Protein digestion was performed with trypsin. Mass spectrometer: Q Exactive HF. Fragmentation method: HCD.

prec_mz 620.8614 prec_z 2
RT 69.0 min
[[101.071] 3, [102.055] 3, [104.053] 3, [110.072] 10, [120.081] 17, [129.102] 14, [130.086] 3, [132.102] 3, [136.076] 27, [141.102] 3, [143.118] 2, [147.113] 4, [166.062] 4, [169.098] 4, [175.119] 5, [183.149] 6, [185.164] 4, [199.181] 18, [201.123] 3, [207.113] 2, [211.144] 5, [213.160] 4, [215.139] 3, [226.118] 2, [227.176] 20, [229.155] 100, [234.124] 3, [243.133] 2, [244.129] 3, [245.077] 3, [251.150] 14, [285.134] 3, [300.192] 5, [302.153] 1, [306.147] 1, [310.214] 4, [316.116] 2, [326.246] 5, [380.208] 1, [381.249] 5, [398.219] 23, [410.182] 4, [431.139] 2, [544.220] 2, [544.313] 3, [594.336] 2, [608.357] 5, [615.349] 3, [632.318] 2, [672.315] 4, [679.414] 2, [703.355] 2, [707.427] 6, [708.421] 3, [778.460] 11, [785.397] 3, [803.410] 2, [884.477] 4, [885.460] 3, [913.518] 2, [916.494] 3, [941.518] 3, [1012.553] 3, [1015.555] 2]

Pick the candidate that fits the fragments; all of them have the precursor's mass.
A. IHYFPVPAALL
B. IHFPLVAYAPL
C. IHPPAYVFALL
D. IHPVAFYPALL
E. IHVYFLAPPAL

Pick B, IHFPLVAYAPL. b and y ions matched to peaks: 2 for A, 10 for B, 2 for C, 2 for D and 4 for E.

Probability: 0.99
Peaks accounted for:
m/z 132.102: y1 +L
m/z 229.155: y2 +P
m/z 300.192: y3 +A
m/z 251.150: b2 +IH
m/z 398.219: b3 +F
m/z 608.357: b5 +PL
m/z 707.427: b6 +V
m/z 778.460: b7 +A
m/z 941.518: b8 +Y
m/z 1012.553: b9 +A
m/z 211.144: y2-H2O
m/z 380.208: b3-H2O
m/z 141.102: AP-CO internal
m/z 169.098: AP internal
m/z 185.164: LV-CO internal
m/z 213.160: LV internal
m/z 285.134: HF internal
m/z 306.147: AYA internal
m/z 310.214: PLV internal
m/z 381.249: PLVA internal
m/z 544.313: PLVAY internal
m/z 615.349: PLVAYA internal
m/z 110.072: immonium H
m/z 120.081: immonium F
m/z 136.076: immonium Y